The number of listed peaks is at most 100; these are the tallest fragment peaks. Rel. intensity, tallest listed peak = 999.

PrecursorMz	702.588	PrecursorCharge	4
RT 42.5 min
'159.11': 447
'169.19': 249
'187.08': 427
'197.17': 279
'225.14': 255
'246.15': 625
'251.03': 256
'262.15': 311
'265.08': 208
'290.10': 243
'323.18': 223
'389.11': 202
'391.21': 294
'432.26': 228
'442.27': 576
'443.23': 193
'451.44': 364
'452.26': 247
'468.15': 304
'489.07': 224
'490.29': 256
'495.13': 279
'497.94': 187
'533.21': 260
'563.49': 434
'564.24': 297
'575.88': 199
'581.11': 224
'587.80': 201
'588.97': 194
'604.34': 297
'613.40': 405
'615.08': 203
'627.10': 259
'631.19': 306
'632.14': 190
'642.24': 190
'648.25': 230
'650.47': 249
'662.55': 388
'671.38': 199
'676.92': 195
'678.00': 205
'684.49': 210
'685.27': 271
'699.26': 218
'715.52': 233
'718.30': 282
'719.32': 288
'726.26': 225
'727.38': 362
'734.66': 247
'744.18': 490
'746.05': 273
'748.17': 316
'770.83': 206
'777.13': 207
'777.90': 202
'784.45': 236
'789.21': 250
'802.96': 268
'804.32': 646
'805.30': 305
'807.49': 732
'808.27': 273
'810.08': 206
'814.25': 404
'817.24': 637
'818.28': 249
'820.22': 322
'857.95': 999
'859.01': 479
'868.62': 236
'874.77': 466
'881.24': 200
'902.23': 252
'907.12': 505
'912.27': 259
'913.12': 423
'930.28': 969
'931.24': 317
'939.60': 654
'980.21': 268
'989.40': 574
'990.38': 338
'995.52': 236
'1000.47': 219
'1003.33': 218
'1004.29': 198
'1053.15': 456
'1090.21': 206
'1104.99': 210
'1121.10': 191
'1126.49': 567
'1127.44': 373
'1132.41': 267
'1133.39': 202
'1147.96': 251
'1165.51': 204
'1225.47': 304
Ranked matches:
- ADYESHNLYTC(+57.02)EVVHK(+57.02)TSSSPVVK (0.65)
- ADYESHNLYTC(+57.02)EVVH(+57.02)KTSSSPVVK (0.25)
Neutral mass: 2806.323 Da
Explained peaks for the first candidate: 857.95 [y15++], 930.28 [b8+], 807.49 [y14++], 939.60 [y16++], 804.32 [y8+], 817.24 [b7+], 246.15 [y2+], 442.27 [y4+], 989.40 [y9+], 1126.49 [y10+], 1053.15 [y18++ or b17++], 187.08 [b2+], 613.40 [y11++], 1127.44 [y10+ M+1], 727.38 [y13++], 990.38 [y9+ M+1], 820.22 [y21+++], 931.24 [b8+ M+1], 748.17 [y19+++], 805.30 [y8+ M+1], 1225.47 [y11+], 685.27 [y7-H2O+ or b6-H2O+], 912.27 [b8-H2O+], 818.28 [b7+ M+1], 265.08 [y5++], 1165.51 [y20++], 443.23 [y4+ M+1]

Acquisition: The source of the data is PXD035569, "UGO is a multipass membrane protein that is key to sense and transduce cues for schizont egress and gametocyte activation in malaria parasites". Organism of origin: Plasmodium berghei ANKA. Recorded for this sample: strain: ANKA; material: purified gametocytes; extract: co-immunoprecipitation, on-bead trypsin digest. Peptides were produced with trypsin as the protease. The instrument was Orbitrap Fusion Lumos. MS2 resolution: low (0.5 m/z tolerance).